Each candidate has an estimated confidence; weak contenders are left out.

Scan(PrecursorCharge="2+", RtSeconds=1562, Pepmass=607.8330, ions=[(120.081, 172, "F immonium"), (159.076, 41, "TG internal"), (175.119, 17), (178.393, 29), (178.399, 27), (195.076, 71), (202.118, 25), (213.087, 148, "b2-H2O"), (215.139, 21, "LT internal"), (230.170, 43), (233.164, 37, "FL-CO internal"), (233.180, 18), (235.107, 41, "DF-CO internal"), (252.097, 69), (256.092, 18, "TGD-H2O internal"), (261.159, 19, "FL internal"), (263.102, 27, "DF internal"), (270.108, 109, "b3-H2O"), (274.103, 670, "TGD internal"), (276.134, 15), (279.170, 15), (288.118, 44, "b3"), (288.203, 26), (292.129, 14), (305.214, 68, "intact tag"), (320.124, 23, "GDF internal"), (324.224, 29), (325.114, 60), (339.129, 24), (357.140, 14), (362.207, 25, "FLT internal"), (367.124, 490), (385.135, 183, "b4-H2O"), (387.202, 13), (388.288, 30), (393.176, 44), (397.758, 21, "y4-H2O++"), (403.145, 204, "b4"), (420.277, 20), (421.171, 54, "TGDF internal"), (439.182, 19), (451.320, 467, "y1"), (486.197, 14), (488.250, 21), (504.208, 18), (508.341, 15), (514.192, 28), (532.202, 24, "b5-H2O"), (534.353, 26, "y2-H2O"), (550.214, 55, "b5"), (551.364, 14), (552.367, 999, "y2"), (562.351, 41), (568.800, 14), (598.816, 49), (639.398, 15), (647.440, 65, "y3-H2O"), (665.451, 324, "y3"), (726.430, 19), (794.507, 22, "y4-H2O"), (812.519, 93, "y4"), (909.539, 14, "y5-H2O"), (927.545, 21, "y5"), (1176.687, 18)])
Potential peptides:
1) [+42.0106]-STGDFLTK[+304.2071] (confidence 0.99)
Elemental formula: C48[13C]7H88N10[15N]2O18
Precursor mass error: -0.1 ppm
Backbone bonds with an ion: 5 of 7
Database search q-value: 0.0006
Order not shown by the fragments: S1-G3

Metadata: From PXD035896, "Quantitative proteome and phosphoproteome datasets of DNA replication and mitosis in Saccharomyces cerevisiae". Taxonomy: Saccharomyces cerevisiae. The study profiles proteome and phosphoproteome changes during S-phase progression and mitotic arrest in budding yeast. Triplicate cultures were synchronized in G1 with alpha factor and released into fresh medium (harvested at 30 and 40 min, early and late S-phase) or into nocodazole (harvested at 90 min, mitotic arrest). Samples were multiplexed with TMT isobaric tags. Recorded for this sample: strain: W303; material: cells; genotype: wild type; medium: YEPD (yeast extract, peptone, glucose); method: TMT isobaric labelling. Digested with trypsin. Fragmented using HCD.